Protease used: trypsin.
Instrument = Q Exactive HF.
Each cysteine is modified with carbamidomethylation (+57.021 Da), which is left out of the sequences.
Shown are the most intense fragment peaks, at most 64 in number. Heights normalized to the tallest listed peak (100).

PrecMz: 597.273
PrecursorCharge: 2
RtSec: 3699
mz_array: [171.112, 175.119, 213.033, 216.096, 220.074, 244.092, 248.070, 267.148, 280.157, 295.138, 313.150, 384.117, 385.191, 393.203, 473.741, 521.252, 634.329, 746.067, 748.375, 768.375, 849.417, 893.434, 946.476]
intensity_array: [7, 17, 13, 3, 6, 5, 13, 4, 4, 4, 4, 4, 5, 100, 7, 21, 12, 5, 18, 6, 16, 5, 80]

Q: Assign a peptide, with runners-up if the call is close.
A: SCPTNLGTGMR
Estimated confidence: 0.99
Close rivals: none close

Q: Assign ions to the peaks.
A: 171.112 [int. LG]; 175.119 [y1]; 216.096 [int. TN]; 220.074 [a2]; 248.070 [b2]; 295.138 [int. PTN-18]; 313.150 [int. PTN]; 473.741 [y9^2+]; 521.252 [y5]; 634.329 [y6]; 748.375 [y7]; 849.417 [y8]; 946.476 [y9]

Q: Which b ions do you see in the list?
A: b2.

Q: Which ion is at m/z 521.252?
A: What appears at m/z 521.252 is y5, namely the last 5 residues (GTGMR), charge 1+.